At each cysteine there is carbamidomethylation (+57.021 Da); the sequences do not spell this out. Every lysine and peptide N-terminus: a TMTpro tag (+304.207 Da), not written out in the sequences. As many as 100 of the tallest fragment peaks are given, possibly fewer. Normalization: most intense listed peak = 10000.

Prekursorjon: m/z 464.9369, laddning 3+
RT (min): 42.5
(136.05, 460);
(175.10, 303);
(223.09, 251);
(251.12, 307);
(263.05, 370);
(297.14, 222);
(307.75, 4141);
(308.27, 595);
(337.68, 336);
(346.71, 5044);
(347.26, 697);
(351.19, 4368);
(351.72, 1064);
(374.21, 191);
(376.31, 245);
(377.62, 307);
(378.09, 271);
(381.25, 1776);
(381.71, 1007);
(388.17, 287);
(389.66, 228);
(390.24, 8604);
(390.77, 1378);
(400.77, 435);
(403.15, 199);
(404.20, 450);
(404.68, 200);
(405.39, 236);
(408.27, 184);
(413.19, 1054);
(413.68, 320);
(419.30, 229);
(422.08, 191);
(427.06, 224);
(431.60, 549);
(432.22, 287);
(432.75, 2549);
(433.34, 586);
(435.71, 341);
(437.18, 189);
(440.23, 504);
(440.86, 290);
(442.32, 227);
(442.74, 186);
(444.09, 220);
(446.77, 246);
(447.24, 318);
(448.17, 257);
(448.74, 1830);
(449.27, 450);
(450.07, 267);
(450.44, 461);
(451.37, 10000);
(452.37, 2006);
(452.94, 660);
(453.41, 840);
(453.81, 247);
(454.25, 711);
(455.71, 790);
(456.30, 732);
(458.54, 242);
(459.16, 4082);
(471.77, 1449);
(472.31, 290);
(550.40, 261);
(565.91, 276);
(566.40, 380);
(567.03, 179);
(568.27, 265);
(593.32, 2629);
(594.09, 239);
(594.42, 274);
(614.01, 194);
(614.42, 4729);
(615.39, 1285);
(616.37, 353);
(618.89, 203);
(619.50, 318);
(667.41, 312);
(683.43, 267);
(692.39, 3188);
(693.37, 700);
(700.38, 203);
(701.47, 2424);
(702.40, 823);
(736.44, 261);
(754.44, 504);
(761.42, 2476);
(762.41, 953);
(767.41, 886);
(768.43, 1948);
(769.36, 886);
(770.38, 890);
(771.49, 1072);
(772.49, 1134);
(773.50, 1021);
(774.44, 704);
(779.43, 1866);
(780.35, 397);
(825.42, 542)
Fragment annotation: {"451.37": "y1 +K", "614.42": "y2 +Y", "307.75": "y2++", "701.47": "y3 +S", "351.19": "y3++", "400.77": "y4++ +V", "593.32": "b3 +SSN", "692.39": "b4 +V", "346.71": "b4++", "779.43": "b5 +S", "390.24": "b5++", "471.77": "b6++ +Y", "433.34": "y1-H2O", "683.43": "y3-H2O", "448.74": "y5-H2O++", "761.42": "b5-H2O", "381.25": "b5-H2O++", "459.16": "prec-H2O+++", "136.05": "immonium Y", "452.37": "y1 M+1", "615.39": "y2 M+1", "693.37": "b4 M+1", "702.40": "y3 M+1", "762.41": "b5-H2O M+1", "780.35": "b5 M+1"}
Candidates:
  SSNVSYK, 0.95
Elemental formula: C49[13C]14H103N11[15N]4O19
Error: -1.2 ppm
Intensity explained: 65%

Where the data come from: The sample derives from Homo sapiens. The study examines changes in RNA-binding proteins in malignant pleural mesothelioma using orthogonal organic phase separation (OOPS). Interfaces (RNA-bound proteins) and inputs (total proteome) of three patient-derived mesothelioma cell lines and healthy primary control cells grown under standard conditions were TMT-multiplexed and analysed, with each deposited result covering all cell lines. Sample conditions: material: cultured cells; mixed conditions: mesothelioma patient-derived cell lines 7T, 8T, 13T and healthy primary control cells. Digest: trypsin. For these measurements the instrument was Orbitrap Fusion Lumos and fragmentation was done by CID. Fragment m/z values are accurate only to about 0.5.